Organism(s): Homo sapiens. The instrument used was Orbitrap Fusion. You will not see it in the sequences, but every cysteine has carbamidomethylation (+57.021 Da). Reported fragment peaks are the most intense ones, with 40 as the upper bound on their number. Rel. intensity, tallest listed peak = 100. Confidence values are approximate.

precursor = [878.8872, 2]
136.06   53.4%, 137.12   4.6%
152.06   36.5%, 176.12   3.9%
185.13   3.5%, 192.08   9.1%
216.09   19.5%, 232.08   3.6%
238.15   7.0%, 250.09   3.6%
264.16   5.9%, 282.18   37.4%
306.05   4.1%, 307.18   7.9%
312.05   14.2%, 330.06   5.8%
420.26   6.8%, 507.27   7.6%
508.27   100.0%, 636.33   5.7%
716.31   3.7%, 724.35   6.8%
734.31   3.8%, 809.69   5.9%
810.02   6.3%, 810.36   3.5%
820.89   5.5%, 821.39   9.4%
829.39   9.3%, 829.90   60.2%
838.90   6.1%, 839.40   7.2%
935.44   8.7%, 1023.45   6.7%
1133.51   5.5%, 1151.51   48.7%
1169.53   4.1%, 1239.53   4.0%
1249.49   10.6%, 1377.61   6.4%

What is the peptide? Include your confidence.
R(+10.01)AS(+79.97)ISEPSDTDPEPR(+10.01)
ID confidence: 95%

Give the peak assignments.
- 185.13: y1
- 282.18: y2
- 508.27: y4
- 724.35: y6
- 1023.45: y9
- 1239.53: y11
- 238.15: b2
- 734.31: b6
- 1249.49: b11
- 307.18: b3-H3PO4
- 420.26: b4-H3PO4
- 636.33: b6-H3PO4
- 716.31: b6-H2O
- 935.44: b9-H3PO4
- 1151.51: b11-H3PO4
- 1377.61: b13-H3PO4
- 829.90: parent-H3PO4 2+

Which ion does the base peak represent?
m/z 508.27 is identified as y4, representing the last 4 residues (PEPR), charge 1+.

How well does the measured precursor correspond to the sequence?
Against the calculated m/z of 878.8863, the error is +1.1 ppm.

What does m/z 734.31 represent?
Peak at m/z 734.31, assigned b6: the first 6 residues (RASISE), charge 1+.

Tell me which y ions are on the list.
y1, y2, y4, y6, y9 and y11.